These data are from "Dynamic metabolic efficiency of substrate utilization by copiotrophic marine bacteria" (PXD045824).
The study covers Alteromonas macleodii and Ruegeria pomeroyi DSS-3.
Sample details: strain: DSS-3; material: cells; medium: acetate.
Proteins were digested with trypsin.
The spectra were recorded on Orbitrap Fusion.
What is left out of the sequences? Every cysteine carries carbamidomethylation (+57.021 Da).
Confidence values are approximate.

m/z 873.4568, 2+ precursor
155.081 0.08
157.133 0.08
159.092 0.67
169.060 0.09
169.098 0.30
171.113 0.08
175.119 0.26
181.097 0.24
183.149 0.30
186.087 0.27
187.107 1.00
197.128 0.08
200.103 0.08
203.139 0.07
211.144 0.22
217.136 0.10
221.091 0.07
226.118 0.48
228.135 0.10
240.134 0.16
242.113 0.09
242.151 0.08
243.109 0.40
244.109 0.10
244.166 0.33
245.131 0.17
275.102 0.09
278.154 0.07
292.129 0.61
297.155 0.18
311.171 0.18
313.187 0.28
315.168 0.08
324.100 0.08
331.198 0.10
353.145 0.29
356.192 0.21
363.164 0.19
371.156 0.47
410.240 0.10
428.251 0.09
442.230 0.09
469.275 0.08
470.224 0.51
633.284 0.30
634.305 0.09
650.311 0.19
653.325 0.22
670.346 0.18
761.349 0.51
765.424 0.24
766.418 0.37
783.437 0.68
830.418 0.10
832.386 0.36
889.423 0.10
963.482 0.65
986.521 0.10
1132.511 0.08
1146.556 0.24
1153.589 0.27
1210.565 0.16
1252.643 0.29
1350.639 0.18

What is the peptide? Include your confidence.
LGASVQNIPGSEVYQAL [0.99]

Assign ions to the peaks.
171.113 → b2
203.139 → y2
242.113 → internal PGS
242.151 → b3
297.155 → internal SVQ-H2O
311.171 → b4-H2O
313.187 → y3-H2O
315.168 → internal SVQ
331.198 → y3
356.192 → internal QNI
363.164 → internal YQA
371.156 → internal PGSE
410.240 → b5-H2O
428.251 → b5
470.224 → internal PGSEV
653.325 → b7-NH3
670.346 → b7
765.424 → b8-H2O
766.418 → b8-NH3
783.437 → b8
963.482 → y9
1153.589 → b12
1252.643 → b13